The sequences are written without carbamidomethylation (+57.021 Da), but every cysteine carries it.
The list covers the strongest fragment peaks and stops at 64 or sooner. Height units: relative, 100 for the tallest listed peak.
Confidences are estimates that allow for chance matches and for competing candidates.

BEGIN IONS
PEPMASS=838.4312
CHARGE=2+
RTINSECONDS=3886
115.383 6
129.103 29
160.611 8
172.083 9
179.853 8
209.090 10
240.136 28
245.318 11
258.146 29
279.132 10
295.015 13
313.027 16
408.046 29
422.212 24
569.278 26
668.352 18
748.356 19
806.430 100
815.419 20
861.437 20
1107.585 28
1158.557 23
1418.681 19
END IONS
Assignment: KEFLDDLFVFM[+15.9949]QK, confident
Mods: oxidation on M11
Monoisotopic mass: 1674.8327 Da
Precursor mass error: +9.0 ppm
Intensity explained: 72%
Bond coverage: 7 of 12
Organism: Homo sapiens
Precursor neutral mass: 1674.848 Da
Order taken from the database: K1-E2, F3-L4, M11-K13
Explained peaks: precursor-CH4SO++ 806.430, y(1)-H2O 129.103, b(2) 258.146, b(9) 1107.585, b(2)-H2O 240.136, y(4) 569.278, y(3) 422.212, y(9) 1158.557, y(6) 815.419, b(7) 861.437, b(6) 748.356, y(5) 668.352

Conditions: The origin of the sample is Homo sapiens. Protein digestion was performed with trypsin. MS/MS fragmentation: HCD.